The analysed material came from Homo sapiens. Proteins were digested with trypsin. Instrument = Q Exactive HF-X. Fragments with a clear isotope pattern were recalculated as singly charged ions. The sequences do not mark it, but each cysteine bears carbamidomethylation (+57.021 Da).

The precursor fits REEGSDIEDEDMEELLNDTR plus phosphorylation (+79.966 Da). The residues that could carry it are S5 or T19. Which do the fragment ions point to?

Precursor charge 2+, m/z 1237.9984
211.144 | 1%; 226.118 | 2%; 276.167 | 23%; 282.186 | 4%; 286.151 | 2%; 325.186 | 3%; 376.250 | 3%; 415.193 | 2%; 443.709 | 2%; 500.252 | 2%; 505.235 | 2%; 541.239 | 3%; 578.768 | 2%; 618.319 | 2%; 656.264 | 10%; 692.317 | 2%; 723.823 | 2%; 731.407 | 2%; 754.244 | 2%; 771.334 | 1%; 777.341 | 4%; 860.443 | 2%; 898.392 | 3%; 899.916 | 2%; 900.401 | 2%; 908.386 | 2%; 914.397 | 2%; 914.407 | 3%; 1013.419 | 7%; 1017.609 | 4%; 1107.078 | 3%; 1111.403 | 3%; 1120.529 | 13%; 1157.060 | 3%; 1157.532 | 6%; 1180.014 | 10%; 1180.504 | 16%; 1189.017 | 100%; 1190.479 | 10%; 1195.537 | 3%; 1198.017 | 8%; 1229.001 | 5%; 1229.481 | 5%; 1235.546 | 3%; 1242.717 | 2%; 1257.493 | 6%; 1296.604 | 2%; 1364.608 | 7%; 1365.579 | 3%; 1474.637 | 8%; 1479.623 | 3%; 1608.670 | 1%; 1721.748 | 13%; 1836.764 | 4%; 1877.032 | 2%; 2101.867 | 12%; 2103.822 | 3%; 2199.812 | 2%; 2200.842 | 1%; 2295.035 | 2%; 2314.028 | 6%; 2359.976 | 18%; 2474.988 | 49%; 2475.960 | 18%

S5 is the site: REEGS[Phospho]DIEDEDMEELLNDTR. Take y2 at 276.167, y9 at 1120.529 and y14 at 1721.748: this evidence fits S5 and not T19.

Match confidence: 0.99
Peak labels:
p-98^2 1189.017
p 2474.988
y2 276.167
y14 1721.748
y9 1120.529
b18-98 2101.867
b6-98 656.264
y11 1364.608
b9-98 1013.419
b11-98 1257.493
p-18^2 1229.001
p-17^2 1229.481
y15 1836.764
y12 1479.623
b5-98 541.239
b8-98 898.392
y10 1235.546
b9 1111.403
b6 754.244
y7 860.443
b3 415.193
b2 286.151
b18 2199.812
y5 618.319
y6 731.407
y4 505.235
y13 1608.670